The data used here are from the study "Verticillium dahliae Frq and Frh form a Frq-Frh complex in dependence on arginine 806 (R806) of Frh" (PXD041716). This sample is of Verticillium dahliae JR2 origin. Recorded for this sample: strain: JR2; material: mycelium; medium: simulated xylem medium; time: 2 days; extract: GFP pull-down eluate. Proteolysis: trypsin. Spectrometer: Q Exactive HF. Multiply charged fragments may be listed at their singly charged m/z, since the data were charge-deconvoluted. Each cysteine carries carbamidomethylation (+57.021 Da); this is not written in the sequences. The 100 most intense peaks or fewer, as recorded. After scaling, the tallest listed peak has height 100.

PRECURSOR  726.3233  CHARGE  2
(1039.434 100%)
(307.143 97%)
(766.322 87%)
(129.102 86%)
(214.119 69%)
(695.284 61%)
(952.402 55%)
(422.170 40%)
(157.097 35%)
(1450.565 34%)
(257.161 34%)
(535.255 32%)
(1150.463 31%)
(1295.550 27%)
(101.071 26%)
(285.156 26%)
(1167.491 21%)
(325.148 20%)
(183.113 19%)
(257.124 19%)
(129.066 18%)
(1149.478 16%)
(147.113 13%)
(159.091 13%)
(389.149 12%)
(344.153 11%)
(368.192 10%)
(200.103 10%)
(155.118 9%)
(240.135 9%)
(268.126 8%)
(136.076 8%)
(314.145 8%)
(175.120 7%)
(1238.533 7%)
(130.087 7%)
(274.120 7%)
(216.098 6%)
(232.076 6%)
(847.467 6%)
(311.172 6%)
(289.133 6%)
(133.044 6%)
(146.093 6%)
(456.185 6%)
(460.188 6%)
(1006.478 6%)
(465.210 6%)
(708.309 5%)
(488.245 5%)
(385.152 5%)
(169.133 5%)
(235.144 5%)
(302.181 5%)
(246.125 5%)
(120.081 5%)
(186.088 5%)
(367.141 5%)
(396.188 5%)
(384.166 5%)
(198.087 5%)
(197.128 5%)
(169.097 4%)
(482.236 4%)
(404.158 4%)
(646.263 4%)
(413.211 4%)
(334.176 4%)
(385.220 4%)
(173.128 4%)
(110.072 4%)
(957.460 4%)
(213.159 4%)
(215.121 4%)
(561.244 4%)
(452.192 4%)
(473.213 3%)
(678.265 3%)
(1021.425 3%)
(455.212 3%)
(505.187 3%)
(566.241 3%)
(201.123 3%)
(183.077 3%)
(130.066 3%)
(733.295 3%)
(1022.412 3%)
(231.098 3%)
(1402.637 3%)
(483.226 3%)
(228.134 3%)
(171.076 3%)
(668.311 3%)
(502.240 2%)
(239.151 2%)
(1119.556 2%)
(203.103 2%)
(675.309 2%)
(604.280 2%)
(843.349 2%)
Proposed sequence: GVGAQSWACLDCK
Probability correct: 99%
Modifications: only the fixed ones; Molecular formula: C60H94N18O20S2; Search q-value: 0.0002; Precursor neutral mass: 1450.632 Da; Peptide ends: one end was not made by the enzyme
Fragment matches: 101.07: imm Q, 129.07: int(GA), 129.10: a2, 130.09: y1-NH3, 133.04: imm C(cam), 147.11: y1, 157.10: b2, 159.09: imm W, 198.09: int(QS-H2O), 200.10: int(AQ), 214.12: b3, 215.12: b3 13C, 216.10: int(QS), 228.13: int(VGA), 232.08: int(AC), 246.13: int(SW-CO), 257.12: int(GAQ), 257.16: a4, 274.12: int(SW), 285.16: b4, 289.13: y2-H2O, 307.14: y2, 344.15: int(GAQS), 385.22: a5, 389.15: int(CLD), 396.19: b5-NH3, 404.16: y3-H2O, 413.21: b5, 422.17: y3, 460.19: int(ACLD), 473.21: int(AQSW), 482.24: b6-H2O, 505.19: int(SWAC), 535.26: y4, 668.31: b7-H2O, 678.27: y5-NH3, 695.28: y5, 766.32: y6, 952.40: y7, 1021.43: y8-H2O, 1022.41: y8-NH3, 1039.43: y8, 1149.48: y9-H2O, 1150.46: y9-NH3, 1167.49: y9, 1238.53: y10, 1295.55: y11